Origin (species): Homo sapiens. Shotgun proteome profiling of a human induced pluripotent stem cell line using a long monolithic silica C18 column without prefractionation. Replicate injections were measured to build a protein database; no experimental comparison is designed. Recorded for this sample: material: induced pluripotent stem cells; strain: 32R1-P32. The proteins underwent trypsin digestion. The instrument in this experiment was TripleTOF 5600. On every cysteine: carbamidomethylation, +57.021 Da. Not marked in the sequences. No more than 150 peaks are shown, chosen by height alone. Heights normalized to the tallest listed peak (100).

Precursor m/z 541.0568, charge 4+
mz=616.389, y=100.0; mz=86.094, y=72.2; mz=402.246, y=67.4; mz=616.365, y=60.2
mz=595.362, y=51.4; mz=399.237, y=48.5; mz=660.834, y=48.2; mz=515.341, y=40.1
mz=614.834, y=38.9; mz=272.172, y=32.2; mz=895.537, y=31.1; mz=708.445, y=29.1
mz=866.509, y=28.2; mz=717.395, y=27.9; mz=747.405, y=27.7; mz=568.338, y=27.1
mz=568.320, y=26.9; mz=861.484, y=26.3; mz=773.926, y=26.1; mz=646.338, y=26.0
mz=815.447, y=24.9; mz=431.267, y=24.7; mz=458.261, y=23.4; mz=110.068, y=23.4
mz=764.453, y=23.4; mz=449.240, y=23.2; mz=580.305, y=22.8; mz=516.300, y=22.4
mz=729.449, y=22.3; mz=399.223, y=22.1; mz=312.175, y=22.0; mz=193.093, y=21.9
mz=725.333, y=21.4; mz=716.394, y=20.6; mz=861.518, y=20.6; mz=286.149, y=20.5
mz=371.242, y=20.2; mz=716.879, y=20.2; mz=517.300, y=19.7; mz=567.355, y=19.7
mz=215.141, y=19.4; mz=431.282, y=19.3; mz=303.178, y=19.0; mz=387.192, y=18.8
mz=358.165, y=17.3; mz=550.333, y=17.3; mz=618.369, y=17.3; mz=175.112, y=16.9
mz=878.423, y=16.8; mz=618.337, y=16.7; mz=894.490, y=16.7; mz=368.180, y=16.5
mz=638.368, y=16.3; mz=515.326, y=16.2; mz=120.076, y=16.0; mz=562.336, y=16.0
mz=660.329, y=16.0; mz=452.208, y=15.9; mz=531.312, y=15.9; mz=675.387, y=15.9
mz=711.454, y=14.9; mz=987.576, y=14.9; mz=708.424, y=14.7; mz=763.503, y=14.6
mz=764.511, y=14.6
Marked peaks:
303.178: y_2 +QR
402.246: y_3 +V
515.326: y_4 +L
616.389: y_5 +T
729.449: y_6 +L
286.149: b_2 +RE
399.237: b_3 +L
595.362: b_5 +PV
708.445: b_6 +L
516.300: b_8++ +WH
660.329: b_10++ +QC
716.879: b_11++ +L
711.454: y_6-H2O
815.447: b_13-NH3++
371.242: a_3
452.208: internal WHQ
86.094: imm(L/I)
ID: RELPVLWHQCLLTLVQR
Certainty: confident, 99%
Modifications: only the fixed ones
Molecular formula: C98H161N29O24S
Error: -0.4 ppm
Cleavages seen: 11 of 16
Protein match: Bystin (BYSL, Q13895)
Species: Homo sapiens
Stretches of unproven order: R1-E2, P4-V5, W7-H8, Q9-C10, Q16-R17